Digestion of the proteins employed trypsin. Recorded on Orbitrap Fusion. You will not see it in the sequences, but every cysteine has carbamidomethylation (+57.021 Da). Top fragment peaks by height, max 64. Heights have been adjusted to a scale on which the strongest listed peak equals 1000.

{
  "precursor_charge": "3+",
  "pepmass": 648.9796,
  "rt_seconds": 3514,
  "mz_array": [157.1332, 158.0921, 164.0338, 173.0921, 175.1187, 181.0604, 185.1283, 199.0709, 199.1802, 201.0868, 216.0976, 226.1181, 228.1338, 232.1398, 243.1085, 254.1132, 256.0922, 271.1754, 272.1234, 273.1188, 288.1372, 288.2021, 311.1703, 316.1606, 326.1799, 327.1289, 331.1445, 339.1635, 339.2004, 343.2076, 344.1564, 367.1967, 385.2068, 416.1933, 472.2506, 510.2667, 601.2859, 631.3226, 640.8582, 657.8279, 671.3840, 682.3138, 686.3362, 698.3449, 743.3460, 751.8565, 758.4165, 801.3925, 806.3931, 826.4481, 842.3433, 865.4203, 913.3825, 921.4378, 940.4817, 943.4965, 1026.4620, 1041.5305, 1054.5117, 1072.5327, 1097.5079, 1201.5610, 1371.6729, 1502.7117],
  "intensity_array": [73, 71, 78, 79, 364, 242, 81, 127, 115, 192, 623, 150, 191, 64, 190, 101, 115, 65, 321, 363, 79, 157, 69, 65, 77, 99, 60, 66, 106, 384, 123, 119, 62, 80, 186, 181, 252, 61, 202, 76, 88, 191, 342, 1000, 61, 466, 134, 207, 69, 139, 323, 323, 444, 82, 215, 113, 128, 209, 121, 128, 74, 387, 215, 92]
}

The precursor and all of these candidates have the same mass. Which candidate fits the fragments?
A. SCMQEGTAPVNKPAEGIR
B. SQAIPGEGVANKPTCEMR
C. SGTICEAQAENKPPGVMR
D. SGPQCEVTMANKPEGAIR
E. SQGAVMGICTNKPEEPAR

E: SQGAVMGICTNKPEEPAR. Per candidate, the matched b and y ions number 2 for A, 4 for B, 1 for C, 2 for D and 18 for E.

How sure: 0.99
Peak labels: 175.12 is y1 | 343.21 is y3 | 472.25 is y4 | 698.34 is y6 | 826.45 is y7 | 940.48 is y8 | 1041.53 is y9 | 1201.56 is y10 | 657.83 is y11(2+) | 1371.67 is y12 | 686.34 is y12(2+) | 1502.71 is y13 | 751.86 is y13(2+) | 801.39 is y14(2+) | 865.42 is y16(2+) | 216.10 is b2 | 273.12 is b3 | 344.16 is b4 | 158.09 is y1-NH3 | 326.18 is y3-NH3 | 743.35 is y13-NH3(2+) | 199.07 is b2-NH3 | 256.09 is b3-NH3 | 327.13 is b4-NH3 | 316.16 is a4 | 228.13 is internal GAV | 288.14 is internal VMG | 331.14 is internal GIC
Likely interfering peptide: EAALACGDGPIHS (2+, m/z 649.29): 201.09 is b2 | 243.11 is y2 | 272.12 is b3 | 385.21 is b4 | 510.27 is y5 | 682.31 is y7 | 842.34 is y8 | 913.38 is y9 | 1026.46 is y10 | 1097.51 is y11